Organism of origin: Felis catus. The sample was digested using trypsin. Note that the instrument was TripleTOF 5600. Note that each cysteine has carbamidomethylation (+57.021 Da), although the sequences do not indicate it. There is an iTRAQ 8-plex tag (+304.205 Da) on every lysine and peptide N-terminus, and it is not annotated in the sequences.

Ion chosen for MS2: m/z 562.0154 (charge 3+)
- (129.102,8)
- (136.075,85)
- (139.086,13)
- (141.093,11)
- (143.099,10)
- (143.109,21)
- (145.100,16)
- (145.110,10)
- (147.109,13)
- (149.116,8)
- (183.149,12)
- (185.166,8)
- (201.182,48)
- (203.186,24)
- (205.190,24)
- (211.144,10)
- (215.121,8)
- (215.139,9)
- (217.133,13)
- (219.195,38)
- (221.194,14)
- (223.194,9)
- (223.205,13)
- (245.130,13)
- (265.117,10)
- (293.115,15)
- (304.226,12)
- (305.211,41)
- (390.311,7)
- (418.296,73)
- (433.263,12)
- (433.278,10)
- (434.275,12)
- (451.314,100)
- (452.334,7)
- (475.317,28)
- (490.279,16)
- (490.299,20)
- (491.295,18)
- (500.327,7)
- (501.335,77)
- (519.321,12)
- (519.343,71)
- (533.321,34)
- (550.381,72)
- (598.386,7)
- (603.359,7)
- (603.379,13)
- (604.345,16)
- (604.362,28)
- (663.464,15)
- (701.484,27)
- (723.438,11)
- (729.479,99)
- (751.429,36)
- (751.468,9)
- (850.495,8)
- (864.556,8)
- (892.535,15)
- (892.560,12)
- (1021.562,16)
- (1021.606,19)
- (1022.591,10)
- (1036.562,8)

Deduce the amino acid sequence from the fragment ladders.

The precursor at m/z 562.0154, charge 3+, has a neutral mass of 1683.024 Da.

y series (read from the C-terminus; start 19.018, water plus a proton):
y1 451.314: +432.296 = K(+304.21)
y2 550.381: +99.067 = V
y3 663.464: +113.083 = L/I
Between the last y ion and the whole peptide (MH+): 1020.57 = a gap that this step does not resolve

b series (read from the N-terminus; start 1.007, a proton):
b1 418.296: +417.289 = L/I with the terminal +304.21
b2 519.343: +101.047 = T
b4 729.479: +210.136 = a gap that may be L/I + P (this step gives no order)
b5 892.535: +163.056 = Y

Across the two ladders, b 892.535 to the complement of y 663.464: 129.04 = E

Together the steps give LT[210.136]YELVK, with each open stretch written as its mass. L is written for L/I.

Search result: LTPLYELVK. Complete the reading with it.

- PL: calculated 210.137, observed 210.136
Total: 1683.043 Da calculated, 1683.024 Da from the precursor.

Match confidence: secure
Explained peaks: y1 at 451.314; y2 at 550.381; y3 at 663.464; b1 at 418.296; b2 at 519.343; b4 at 729.479; b5 at 892.535; b6 at 1021.606; b2-H2O at 501.335; b3-H2O at 598.386; a4 at 701.484; internal PL-CO at 183.149; internal PL at 211.144; imm Y at 136.075; whole tag at 305.211